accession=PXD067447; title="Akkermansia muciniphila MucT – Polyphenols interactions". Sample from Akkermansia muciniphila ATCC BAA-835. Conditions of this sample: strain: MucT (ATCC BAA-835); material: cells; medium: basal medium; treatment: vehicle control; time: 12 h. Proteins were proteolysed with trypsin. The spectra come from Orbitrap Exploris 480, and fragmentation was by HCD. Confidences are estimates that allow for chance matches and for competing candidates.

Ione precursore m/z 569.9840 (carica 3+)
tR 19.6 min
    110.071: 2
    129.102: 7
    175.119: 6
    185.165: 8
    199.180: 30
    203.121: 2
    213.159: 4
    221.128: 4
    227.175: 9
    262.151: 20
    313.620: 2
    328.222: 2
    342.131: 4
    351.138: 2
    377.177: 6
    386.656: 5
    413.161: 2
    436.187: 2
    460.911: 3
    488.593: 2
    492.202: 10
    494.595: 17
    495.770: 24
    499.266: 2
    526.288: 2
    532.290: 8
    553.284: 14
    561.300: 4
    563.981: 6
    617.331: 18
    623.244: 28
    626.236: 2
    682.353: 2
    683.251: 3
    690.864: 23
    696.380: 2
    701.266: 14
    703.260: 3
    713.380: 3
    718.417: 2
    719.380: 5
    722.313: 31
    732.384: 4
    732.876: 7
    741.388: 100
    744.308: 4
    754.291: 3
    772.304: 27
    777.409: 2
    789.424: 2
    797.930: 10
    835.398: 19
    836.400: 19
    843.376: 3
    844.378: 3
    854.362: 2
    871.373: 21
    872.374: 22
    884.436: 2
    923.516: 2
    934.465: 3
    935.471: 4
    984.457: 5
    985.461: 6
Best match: LITFKDGRETSLTAR
Est. probability: 0.99
Competing matches: n/a
Elemental formula: C74H126N22O24; Error: -0.8 ppm; Intensity explained: 47%; Backbone bonds with an ion: 8 of 14; Species: Akkermansia muciniphila; Observed mass: 1706.930 Da
Fragment matches: 741.39 is y13++, 199.18 is a2+, 495.77 is y9++, 690.86 is y12++, 617.33 is y11++, 494.60 is y13+++, 553.28 is y10++, 797.93 is y14++, 227.18 is b2+, 532.29 is y14+++, 732.88 is y13-NH3++, 175.12 is y1+, 563.98 is precursor-H2O+++, 732.38 is y13-H2O++, 460.91 is y12+++, 328.22 is b3+, 718.42 is b6+, 789.42 is y14-NH3++, 777.41 is y7+, 682.35 is y12-NH3++
Likely also present: HGSMSGSGAVIVMDDSR (3+), giving 262.15 is y2+, 377.18 is y3+, 413.16 is b4+, 492.20 is y4+, 623.24 is y5+, 701.27 is b8+, 722.31 is y6+, 772.30 is b9+, 835.40 is y7+, 871.37 is b10+, 934.47 is y8+, 984.46 is b11+